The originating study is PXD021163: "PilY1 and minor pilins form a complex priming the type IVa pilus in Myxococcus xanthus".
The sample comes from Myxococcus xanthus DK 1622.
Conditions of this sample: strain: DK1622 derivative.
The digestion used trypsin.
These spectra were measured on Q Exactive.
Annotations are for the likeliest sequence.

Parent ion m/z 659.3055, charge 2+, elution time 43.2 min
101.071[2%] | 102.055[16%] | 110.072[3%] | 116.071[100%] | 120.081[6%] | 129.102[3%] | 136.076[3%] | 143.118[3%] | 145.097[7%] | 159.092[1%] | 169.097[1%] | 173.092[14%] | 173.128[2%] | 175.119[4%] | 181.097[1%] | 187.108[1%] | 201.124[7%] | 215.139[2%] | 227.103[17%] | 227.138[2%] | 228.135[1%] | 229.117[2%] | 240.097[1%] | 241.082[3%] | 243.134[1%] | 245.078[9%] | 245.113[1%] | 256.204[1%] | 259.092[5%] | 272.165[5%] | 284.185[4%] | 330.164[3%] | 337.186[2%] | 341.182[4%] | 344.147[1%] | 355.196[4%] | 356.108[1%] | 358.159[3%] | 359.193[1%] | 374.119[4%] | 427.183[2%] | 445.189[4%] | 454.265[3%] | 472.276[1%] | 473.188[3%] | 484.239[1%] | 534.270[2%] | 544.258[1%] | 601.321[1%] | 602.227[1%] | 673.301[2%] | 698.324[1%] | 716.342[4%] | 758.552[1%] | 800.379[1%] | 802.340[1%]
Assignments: 102.055 (imm E) | 116.071 (y1) | 145.097 (a2) | 169.097 (internal VS-H2O) | 173.092 (b2) | 173.128 (internal SL-CO) | 187.108 (internal VS) | 201.124 (internal SL) | 215.139 (internal LE-CO) | 227.103 (y2-H2O) | 229.117 (internal DL) | 241.082 (internal EE-H2O) | 243.134 (internal LE) | 245.078 (internal ED) | 245.113 (y2) | 259.092 (internal EE) | 272.165 (b3) | 330.164 (internal SLE) | 341.182 (b4-H2O) | 344.147 (internal DLD) | 356.108 (internal DEE-H2O) | 358.159 (internal LED) | 359.193 (b4) | 374.119 (internal DEE) | 454.265 (b5-H2O) | 472.276 (b5) | 473.188 (internal EDLD) | 601.321 (b6) | 698.324 (b7-H2O) | 716.342 (b7)
Likeliest peptide: TAVSLEDLDEEP
Probability: 0.99
Modified residues: none
Precursor error: -1.4 ppm
Cleavages seen: 8 of 11
Protein: Lipoprotein (MXAN_1468, Q1DC98)
Residues: 118-129
Organism: Myxococcus xanthus
Neutral mass: 1316.596 Da